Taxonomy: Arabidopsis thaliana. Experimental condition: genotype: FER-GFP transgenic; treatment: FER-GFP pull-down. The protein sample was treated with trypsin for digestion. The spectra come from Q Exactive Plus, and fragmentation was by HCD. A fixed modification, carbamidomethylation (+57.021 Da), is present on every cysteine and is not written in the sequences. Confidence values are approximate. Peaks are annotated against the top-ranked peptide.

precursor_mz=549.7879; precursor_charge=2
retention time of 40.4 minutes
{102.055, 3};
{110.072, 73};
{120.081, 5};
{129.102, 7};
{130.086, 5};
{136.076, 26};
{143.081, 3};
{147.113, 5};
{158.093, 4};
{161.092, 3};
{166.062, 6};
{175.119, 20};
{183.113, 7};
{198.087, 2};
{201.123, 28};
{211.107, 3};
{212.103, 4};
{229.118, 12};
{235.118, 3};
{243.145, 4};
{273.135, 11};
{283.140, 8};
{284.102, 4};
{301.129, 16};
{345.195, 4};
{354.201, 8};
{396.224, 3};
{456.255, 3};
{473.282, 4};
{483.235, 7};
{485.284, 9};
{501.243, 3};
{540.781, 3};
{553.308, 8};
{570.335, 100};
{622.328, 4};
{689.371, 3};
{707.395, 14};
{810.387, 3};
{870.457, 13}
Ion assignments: 175.12 y1 +R | 473.28 y4 +NAL | 570.34 y5 +P | 707.40 y6 +H | 354.20 y6^2 | 870.46 y7 +Y | 229.12 b2 +EV | 158.09 y1-NH3 | 456.26 y4-NH3 | 553.31 y5-NH3 | 211.11 b2-H2O | 102.06 a1 | 201.12 a2 | 540.78 precursor-H2O^2 | 212.10 internal PN | 235.12 internal HP | 273.14 internal YH-CO | 283.14 internal PNA | 301.13 internal YH | 396.22 internal PNAL | 110.07 H immonium | 136.08 Y immonium
Possible sequences:
  EVYHPNALR | very strong, 99%
Modified residues: none; Molecular formula: C49H75N15O14; Calculated mass: 1097.5618 Da; Precursor error: -0.5 ppm; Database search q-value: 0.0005; Source protein: Aquaporin TIP1-2 (TIP1-2, Q41963); Position in protein: 14-22; Organism: Arabidopsis thaliana; Specificity: one end was not made by the enzyme; Order taken from the database: E1-V2, N6-L8